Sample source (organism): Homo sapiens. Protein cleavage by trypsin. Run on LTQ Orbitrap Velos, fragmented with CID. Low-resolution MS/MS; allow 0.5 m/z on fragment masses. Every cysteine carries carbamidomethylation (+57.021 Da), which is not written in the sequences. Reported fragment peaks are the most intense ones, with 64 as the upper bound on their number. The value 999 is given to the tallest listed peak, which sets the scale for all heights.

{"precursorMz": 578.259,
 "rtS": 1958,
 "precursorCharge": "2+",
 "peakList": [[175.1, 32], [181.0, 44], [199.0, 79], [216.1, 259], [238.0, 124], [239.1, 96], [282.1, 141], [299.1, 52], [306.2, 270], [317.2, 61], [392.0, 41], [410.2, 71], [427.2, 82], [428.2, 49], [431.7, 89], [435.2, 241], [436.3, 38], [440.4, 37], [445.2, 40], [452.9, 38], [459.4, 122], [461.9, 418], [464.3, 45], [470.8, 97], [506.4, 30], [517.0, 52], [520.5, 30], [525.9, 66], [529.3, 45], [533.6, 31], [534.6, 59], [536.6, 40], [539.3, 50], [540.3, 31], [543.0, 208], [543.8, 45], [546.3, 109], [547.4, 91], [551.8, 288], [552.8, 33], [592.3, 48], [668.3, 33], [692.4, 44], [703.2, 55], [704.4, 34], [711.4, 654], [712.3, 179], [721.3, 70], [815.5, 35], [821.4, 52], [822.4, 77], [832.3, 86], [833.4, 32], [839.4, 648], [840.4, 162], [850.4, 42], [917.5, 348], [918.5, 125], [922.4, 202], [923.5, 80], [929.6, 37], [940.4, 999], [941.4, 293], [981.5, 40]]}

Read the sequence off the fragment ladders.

Precursor m/z = 578.259, charge = 2+, neutral mass = 1154.503 Da.

y-ion ladder, read starting at the C-terminus, from H2O plus a proton (19.018):
y1 175.1: +156.1 = R
y2 306.2: +131.1 = M
y3 435.2: +129.0 = E
y5 711.4: +276.2 = a gap that fits E + F, or E + M(+15.99), or L/I + Y (order open)
y6 839.4: +128.0 = K/Q
y7 940.4: +101.0 = T
Difference between MH+ and the last y ion: 215.1 = a gap that fits K/Q + S, or N + T (order open)

From the N-terminus, the b series, with one proton (1.007) as its origin:
b2 216.1: +215.1 = a gap that fits K/Q + S, or N + T (order open)
b3 317.2: +101.1 = T
b4 445.2: +128.0 = K/Q
b5 592.3: +147.1 = F
b6 721.3: +129.0 = E
b7 850.4: +129.1 = E
b8 981.5: +131.1 = M
Beyond the last b ion, up to the whole peptide (MH+, less water): 156.0 = R

Partial sequence: [gap 215.1]T(K/Q)FEEMR.

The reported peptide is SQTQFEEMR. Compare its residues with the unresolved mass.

SQ accounts for the 215.1 gap (calc. 215.091).
Whole peptide: calculated 1154.503 Da, measured 1154.503.

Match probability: 99%
Assigned peaks: 175.1 is y1, 199.0 is b2-NH3, 216.1 is b2, 299.1 is b3-H2O, 306.2 is y2, 317.2 is b3, 427.2 is b4-H2O, 435.2 is y3, 436.3 is y3 M+1, 445.2 is b4, 461.9 is y7-H2O²⁺, 470.8 is y7²⁺, 546.3 is y4-H2O, 592.3 is b5, 703.2 is b6-H2O, 711.4 is y5, 712.3 is y5 M+1, 721.3 is b6, 821.4 is y6-H2O, 832.3 is b7-H2O, 839.4 is y6, 840.4 is y6 M+1, 850.4 is b7, 922.4 is y7-H2O, 923.5 is y7-H2O M+1, 940.4 is y7, 941.4 is y7 M+1, 981.5 is b8